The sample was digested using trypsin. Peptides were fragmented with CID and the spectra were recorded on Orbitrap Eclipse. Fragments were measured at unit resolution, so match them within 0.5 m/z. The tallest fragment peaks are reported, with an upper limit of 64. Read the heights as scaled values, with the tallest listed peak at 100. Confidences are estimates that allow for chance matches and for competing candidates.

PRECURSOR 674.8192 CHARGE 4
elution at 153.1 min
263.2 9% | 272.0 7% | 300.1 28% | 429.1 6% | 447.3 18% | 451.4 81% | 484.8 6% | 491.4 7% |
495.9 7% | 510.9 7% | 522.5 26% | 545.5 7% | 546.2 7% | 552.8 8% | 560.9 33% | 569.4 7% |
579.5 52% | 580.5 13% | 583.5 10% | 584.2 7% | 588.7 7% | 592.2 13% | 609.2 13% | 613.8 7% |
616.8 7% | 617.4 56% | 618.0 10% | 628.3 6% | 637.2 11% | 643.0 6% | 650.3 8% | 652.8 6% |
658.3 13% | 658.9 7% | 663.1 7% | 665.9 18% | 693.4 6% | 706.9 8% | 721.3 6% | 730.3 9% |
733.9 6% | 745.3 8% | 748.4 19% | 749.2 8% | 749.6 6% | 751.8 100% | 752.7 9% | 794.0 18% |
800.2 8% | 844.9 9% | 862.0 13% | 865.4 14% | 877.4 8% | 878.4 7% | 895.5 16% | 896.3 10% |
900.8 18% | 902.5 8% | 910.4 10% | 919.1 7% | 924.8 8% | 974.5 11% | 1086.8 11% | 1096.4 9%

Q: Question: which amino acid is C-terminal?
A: Lysine (K).

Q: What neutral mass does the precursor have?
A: Evaluating 4 × (m/z − 1.00728) gives 2695.248 Da.

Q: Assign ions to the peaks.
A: 451.4 [y1+ +K[TMTpro]] | 522.5 [y2+ +A] | 579.5 [y3+ +G] | 751.8 [y12++] | 844.9 [y14++ +SV] | 300.1 [b3+ +[Acetyl]-ADA] | 447.3 [b4+ +F] | 748.4 [b7+ +GDE] | 730.3 [b7-H2O+] | 580.5 [y3+ iso1] | 749.2 [b7+ iso1]

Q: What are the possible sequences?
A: [Acetyl]-ADAFGDELFSVFEDDSTSAAGAK[TMTpro]
Confidence in the match: 98%

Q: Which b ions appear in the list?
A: b3, b4 and b7.

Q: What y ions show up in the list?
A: y1, y2, y3, y12 and y14.

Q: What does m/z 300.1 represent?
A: That peak, m/z 300.1, is b3+: the first 3 residues (ADA), charge 1+.

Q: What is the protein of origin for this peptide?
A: Exosome RNA helicase MTR4 (Mtrex, Q9CZU3), residues 2 to 24; the same sequence is also encoded elsewhere (other genes: 1).